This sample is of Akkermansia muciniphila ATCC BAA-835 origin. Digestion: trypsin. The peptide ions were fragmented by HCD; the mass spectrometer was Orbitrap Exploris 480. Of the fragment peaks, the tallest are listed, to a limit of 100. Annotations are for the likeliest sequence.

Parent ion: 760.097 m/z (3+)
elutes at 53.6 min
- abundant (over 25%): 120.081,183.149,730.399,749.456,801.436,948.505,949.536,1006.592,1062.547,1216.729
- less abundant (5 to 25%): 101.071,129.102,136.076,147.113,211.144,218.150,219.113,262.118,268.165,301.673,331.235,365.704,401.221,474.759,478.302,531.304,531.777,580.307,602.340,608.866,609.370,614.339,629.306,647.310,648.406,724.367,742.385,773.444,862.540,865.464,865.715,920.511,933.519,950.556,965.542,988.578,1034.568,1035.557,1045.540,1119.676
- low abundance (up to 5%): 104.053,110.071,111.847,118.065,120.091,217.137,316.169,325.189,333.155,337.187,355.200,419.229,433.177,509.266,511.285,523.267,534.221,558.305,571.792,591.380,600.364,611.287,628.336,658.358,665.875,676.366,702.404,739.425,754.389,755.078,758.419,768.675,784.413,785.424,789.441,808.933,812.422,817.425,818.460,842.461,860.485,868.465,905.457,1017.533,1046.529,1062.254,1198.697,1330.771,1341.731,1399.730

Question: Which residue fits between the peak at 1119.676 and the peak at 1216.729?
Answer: The gap comes to 97.053. The residue that fits is proline (P), residue mass 97.053.

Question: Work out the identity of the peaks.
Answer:
y1	147.11
y2	218.15
y3	331.24
y4	478.30
y5	591.38
y6	648.41
y7	749.46
y8	862.54
y10	1006.59
y11	1119.68
y12	1216.73
y12++	608.87
y13	1330.77
y14++	739.43
b4	531.30
b5	602.34
b5++	301.67
b6	730.40
b6++	365.70
b7	801.44
b7++	401.22
b8	948.51
b8++	474.76
b9	1062.55
b9++	531.78
b10++	580.31
y1-H2O	129.10
y10-H2O	988.58
b7-NH3	784.41
b9-NH3++	523.27
b10-NH3++	571.79
b11-NH3++	628.34
a6	702.40
a7	773.44
a8	920.51
internal PI-CO	183.15
internal PI	211.14
internal FA	219.11
internal NF	262.12
internal PIG	268.17
internal NPI	325.19
internal NFA	333.16
internal PIGS	355.20
internal TGIF	419.23
imm Q	101.07
imm F	120.08
y12++ M+1	609.37

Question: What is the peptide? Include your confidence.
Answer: RLNFAQAFNPIGSLTGIFLAK - 99%

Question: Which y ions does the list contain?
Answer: y1, y2, y3, y4, y5, y6, y7, y8, y10, y11, y12, y13 and y14.

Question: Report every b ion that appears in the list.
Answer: b4, b5, b6, b7, b8, b9 and b10.

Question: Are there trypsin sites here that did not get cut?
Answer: Missed after R1; count 1.

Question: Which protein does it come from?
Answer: L-fucose transporter (Amuc_1833, B2UN40), residues 146 to 166.